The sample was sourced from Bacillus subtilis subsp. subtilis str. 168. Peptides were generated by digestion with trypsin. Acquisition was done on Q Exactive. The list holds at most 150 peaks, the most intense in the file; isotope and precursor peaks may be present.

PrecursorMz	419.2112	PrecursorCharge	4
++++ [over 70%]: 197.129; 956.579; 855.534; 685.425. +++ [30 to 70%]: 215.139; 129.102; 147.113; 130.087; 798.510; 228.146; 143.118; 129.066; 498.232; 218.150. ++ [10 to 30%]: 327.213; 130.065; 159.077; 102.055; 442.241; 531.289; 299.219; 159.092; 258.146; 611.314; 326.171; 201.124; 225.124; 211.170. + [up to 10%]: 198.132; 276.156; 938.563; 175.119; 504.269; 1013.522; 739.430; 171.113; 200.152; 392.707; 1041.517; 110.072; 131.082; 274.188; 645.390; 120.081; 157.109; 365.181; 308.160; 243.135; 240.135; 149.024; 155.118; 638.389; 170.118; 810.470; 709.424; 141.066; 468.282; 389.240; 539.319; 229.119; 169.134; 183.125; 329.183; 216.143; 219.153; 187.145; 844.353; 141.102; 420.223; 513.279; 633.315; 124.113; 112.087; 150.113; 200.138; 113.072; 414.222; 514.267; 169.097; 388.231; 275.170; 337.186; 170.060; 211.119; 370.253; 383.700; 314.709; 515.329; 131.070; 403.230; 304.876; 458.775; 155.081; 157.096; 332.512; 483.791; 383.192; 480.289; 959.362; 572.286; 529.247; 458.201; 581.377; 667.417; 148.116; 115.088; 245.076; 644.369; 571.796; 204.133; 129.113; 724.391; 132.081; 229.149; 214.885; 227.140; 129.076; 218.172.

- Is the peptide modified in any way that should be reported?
  No, there is none to report.

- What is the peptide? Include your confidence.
  RAVDADRAWEDLEK [0.99]

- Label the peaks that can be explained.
  129.102 y1-H2O | 147.113 y1 | 130.087 y1-NH3 | 228.146 b2 | 327.213 b3 | 102.055 imm(E) | 442.241 b4 | 299.219 a3 | 159.092 imm(W) | 258.146 y2-H2O | 276.156 y2 | 504.269 y4 | 1013.522 a9 | 200.152 a2 | 392.707 b7^2 | 1041.517 b9 | 389.240 y3 | 513.279 b5 | 633.315 y5 | 112.087 imm(R-NH3) | 414.222 internal RAW | 211.119 b2-NH3 | 383.700 b7-H2O^2 | 458.201 internal DADR | 148.116 y1+i | 129.113 a1 | 229.149 b2+i

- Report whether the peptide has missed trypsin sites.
  The peptide has 2, after R1 and R7.

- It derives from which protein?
  Small ribosomal subunit protein bS1 homolog (ypfD, P38494), residues 84 to 97.

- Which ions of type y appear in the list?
  y1, y2, y3, y4 and y5.